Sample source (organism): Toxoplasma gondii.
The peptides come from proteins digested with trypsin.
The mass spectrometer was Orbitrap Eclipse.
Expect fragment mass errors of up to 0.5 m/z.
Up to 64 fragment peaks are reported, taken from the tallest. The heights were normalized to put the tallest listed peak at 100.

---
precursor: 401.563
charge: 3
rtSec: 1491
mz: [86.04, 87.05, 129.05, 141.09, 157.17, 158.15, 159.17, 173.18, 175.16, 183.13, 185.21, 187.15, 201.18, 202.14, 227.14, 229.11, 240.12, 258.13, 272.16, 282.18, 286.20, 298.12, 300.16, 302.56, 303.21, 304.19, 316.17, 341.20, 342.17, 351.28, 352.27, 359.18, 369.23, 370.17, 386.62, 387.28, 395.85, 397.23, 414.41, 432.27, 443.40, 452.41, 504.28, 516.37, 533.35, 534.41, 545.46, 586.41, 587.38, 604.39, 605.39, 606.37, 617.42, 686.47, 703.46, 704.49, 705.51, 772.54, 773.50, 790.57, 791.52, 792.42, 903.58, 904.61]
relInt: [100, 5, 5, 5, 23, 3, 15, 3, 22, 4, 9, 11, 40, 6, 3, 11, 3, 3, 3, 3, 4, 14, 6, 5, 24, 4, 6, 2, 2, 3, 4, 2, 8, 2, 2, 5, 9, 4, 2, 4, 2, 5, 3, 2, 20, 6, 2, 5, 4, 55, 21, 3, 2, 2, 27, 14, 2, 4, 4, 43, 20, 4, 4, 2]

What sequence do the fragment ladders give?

Precursor at m/z 401.563 and 3+, hence neutral mass 1201.667 Da.

y-ion ladder, read starting at the C-terminus, from H2O plus a proton (19.018):
y1 175.16: +156.14 = R
y2 303.21: +128.05 = K/Q
y3 432.27: +129.06 = E
y4 533.35: +101.08 = T
y5 604.39: +71.04 = A
y6 703.46: +99.07 = V
y7 790.57: +87.11 = S
y8 903.58: +113.01 = L/I
Interval from the last y ion to the full peptide (MH+): 299.09 = a gap, perhaps L/I + W

The b ions, taken from the N-terminus, build up from a proton (1.007):
b2 185.21: +184.20 = a gap, perhaps A + L/I, or P + S
b3 300.16: +114.95 = D

So far the sequence reads [184.20]DLSVATE(K/Q)R, with masses in place of the unread parts. Read L as L or I.

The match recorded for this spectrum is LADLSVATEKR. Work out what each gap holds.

184.20 Da is LA, whose residues add up to 184.121.
Calculated mass 1201.667 Da; observed 1201.667 Da.

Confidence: 99%
Ions assigned: 86.04 is L/I immonium, 157.17 is a2 or y1-H2O, 175.16 is y1, 185.21 is b2, 272.16 is a3, 282.18 is b3-H2O, 286.20 is y2-NH3, 300.16 is b3, 303.21 is y2, 352.27 is y6++, 432.27 is y3, 452.41 is y8++, 533.35 is y4, 534.41 is y4 isotope, 545.46 is y10++, 586.41 is y5-H2O, 604.39 is y5, 605.39 is y5 isotope, 686.47 is y6-NH3, 703.46 is y6, 704.49 is y6 isotope, 790.57 is y7, 791.52 is y7 isotope, 903.58 is y8, 904.61 is y8 isotope